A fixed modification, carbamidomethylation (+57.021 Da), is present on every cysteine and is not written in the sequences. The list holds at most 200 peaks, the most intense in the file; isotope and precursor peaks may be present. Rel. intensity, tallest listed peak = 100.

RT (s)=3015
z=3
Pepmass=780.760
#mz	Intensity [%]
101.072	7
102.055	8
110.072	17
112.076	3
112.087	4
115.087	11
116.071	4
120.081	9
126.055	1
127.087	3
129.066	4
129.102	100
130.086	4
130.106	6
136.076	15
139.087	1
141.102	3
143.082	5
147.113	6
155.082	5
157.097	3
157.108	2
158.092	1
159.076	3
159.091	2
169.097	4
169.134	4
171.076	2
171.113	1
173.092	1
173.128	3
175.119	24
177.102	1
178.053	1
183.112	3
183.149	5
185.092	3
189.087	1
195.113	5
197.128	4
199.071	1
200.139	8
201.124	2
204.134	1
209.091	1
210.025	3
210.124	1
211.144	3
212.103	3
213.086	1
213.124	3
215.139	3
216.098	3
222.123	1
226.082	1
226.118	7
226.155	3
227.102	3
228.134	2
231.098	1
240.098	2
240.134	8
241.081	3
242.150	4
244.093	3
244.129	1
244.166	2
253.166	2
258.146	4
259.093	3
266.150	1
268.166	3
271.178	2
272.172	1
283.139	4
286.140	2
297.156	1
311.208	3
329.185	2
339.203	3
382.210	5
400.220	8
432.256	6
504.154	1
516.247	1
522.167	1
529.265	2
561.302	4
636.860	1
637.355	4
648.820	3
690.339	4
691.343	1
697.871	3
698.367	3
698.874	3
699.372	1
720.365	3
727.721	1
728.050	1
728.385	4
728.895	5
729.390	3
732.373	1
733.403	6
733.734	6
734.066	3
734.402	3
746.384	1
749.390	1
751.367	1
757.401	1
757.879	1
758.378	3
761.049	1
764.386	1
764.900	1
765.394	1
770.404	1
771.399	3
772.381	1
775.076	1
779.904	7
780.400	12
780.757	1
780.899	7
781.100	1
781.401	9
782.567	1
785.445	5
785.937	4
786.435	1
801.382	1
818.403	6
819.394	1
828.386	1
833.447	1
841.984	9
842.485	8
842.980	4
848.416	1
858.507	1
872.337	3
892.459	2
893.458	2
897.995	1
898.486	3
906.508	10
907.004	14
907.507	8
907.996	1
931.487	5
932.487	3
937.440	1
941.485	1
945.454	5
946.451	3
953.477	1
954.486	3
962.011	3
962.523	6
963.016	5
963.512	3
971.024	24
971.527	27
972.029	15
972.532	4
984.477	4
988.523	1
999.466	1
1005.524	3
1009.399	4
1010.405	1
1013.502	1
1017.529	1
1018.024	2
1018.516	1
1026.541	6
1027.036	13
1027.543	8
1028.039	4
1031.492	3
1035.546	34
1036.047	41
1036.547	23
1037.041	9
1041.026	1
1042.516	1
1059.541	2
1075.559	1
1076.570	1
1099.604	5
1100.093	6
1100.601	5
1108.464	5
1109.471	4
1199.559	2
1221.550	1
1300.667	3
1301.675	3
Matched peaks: 175.119 [y(1) +R]; 432.256 [y(3) +KE]; 561.302 [y(4) +E]; 690.339 [y(5) +E]; 818.403 [y(6) +Q]; 931.487 [y(7) +L]; 1059.541 [y(8) +Q]; 1300.667 [y(10) +LQ]; 728.895 [y(11)²⁺ +R]; 785.445 [y(12)²⁺ +L]; 841.984 [y(13)²⁺ +L]; 906.508 [y(14)²⁺ +E]; 971.024 [y(15)²⁺ +E]; 1035.546 [y(16)²⁺ +E]; 1099.604 [y(17)²⁺ +K]; 733.403 [y(17)³⁺]; 143.082 [b(2) +AA]; 271.178 [b(3) +K]; 400.220 [b(4) +E]; 529.265 [b(5) +E]; 771.399 [b(7) +EL]; 157.108 [y(1)-H2O]; 158.092 [y(1)-NH3]; 801.382 [y(6)-NH3]; 1042.516 [y(8)-NH3]; 897.995 [y(14)-NH3²⁺]; 962.011 [y(15)-H2O²⁺]; 962.523 [y(15)-NH3²⁺]; 1026.541 [y(16)-H2O²⁺]; 1027.036 [y(16)-NH3²⁺]; 253.166 [b(3)-H2O]; 127.087 [b(3)-H2O²⁺]; 382.210 [b(4)-H2O]; 115.087 [a(2)]; 775.076 [precursor-NH3³⁺]; 780.757 [precursor³⁺]; 329.185 [int. AKE]; 101.072 [imm. Q]; 102.055 [imm. E]; 112.087 [imm. R-NH3]; 691.343 [y(5) iso1]; 729.390 [y(11)²⁺ iso1]; 733.734 [y(17)³⁺ iso1]; 734.066 [y(17)³⁺ iso2]; 734.402 [y(17)³⁺ iso3]; 842.485 [y(13)²⁺ iso1]; 842.980 [y(13)²⁺ iso2]; 907.004 [y(14)²⁺ iso1]; 907.507 [y(14)²⁺ iso2]; 932.487 [y(7) iso1]; 971.527 [y(15)²⁺ iso1]; 972.029 [y(15)²⁺ iso2]; 972.532 [y(15)²⁺ iso3]; 1027.543 [y(16)-NH3²⁺ iso1]; 1028.039 [y(16)-NH3²⁺ iso2]; 1036.047 [y(16)²⁺ iso1]; 1036.547 [y(16)²⁺ iso2]; 1037.041 [y(16)²⁺ iso3]; 1301.675 [y(10) iso1]
Possible sequences:
1. AAKEEELLRLQQLQEEKER (prob. 0.90)
Molecular formula: C99H170N30O35
Calculated monoisotopic mass: 2339.2445 Da
Share of listed intensity explained: 47%
Bonds covered: 15 of 18
Protein's organism: Homo sapiens

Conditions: The sample was sourced from Homo sapiens. The peptides come from proteins digested with trypsin. Fragmentation by HCD.